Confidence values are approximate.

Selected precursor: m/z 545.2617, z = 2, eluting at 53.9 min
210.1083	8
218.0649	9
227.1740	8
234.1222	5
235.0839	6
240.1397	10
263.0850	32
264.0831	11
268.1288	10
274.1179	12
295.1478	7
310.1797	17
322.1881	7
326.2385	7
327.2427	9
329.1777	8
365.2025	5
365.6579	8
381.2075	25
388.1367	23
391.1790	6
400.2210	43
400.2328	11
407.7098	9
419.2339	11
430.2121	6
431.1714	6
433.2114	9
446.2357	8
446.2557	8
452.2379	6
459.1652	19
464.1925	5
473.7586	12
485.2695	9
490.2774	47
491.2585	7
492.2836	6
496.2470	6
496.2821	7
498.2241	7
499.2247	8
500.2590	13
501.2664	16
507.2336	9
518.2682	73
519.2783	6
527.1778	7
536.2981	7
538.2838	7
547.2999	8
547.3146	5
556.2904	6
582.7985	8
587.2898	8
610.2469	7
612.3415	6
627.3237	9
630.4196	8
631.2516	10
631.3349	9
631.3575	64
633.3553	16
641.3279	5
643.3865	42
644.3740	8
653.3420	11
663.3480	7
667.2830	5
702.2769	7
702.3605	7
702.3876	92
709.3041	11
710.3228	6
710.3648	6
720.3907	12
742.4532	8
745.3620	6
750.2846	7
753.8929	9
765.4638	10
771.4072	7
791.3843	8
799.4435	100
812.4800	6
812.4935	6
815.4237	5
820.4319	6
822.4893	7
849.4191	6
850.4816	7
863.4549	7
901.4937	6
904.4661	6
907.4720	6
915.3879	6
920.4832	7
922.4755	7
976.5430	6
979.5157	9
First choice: C(pyrocam)FPAIHAYK
Est. probability: 90%
Modifications: cyclised carbamidomethylation on C1
Theoretical neutral mass: 1088.5113 Da
Error: -2.3 ppm
Matched intensity: 46%
Bonds covered: 7 of 8
From protein: Choline transporter-like protein 2 (SLC44A2, Q8IWA5)
Precursor neutral mass: 1088.509 Da
Peak identities: 263.0850: a2, 310.1797: y2, 381.2075: y3, 388.1367: b3, 400.2210: y7(2+), 419.2339: int PAIH, 431.1714: a4, 459.1652: b4, 473.7586: y8(2+), 490.2774: int PAIHA, 500.2590: y4-H2O, 518.2682: y4, 631.3575: y5, 702.3876: y6, 709.3041: b6, 799.4435: y7

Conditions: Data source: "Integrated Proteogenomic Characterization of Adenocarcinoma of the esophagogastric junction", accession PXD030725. Biological source: Homo sapiens. Proteomic and phosphoproteomic profiling of esophagogastric junction adenocarcinoma tumors and paired normal adjacent tissues from patients. The design supports tumor versus normal adjacent tissue comparisons and comparison of proteomic subtypes among tumors. Sample details: material: esophagogastric junction tissue. The peptides result from digestion with trypsin. Mass spectrometer used: autoflex.